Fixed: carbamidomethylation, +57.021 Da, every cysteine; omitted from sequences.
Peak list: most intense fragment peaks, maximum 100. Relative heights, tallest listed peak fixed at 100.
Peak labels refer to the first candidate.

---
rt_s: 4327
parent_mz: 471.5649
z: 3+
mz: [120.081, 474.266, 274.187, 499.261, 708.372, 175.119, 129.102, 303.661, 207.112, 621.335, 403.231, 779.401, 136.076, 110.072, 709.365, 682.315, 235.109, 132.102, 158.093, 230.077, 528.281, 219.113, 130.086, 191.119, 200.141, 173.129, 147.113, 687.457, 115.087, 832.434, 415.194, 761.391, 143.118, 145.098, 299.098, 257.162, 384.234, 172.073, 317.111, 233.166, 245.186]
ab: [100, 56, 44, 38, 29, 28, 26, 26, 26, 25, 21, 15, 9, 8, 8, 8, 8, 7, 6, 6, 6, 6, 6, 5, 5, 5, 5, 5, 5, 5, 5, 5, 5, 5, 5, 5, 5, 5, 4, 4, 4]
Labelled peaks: 175.119 y_1 +R; 274.187 y_2 +V; 403.231 y_3 +E; 474.266 y_4 +A; 621.335 y_5 +F; 708.372 y_6 +S; 779.401 y_7 +A; 499.261 y_9++ +FA; 158.093 y_1-NH3; 257.162 y_2-NH3; 761.391 y_7-H2O; 832.434 y_8-H2O; 191.119 int(FA-CO); 207.112 int(SF-CO); 219.113 int(FA); 230.077 int(DN); 235.109 int(SF); 299.098 int(DNS-H2O); 317.111 int(DNS); 120.081 imm(F)
Candidate: VDNSFAASFAEVR (99%)
Chemical formula: C62H93N17O21
Calculated monoisotopic mass: 1411.6732 Da
Precursor error: -0.2 ppm
Share of listed intensity explained: 73%
Backbone bonds with an ion: 8 of 12
Organism: Streptococcus mutans
Observed mass: 1411.673 Da

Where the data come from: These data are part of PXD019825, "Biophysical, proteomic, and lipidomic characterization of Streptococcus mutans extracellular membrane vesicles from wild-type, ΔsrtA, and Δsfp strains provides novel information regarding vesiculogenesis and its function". organism=Streptococcus mutans serotype C. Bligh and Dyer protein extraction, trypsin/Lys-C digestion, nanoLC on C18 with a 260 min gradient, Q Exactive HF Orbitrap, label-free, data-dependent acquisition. The sample: material: cytoplasmic membrane; medium: Terleckyj defined medium; genotype: wild type. The protease here was trypsin. Spectra from Q Exactive HF.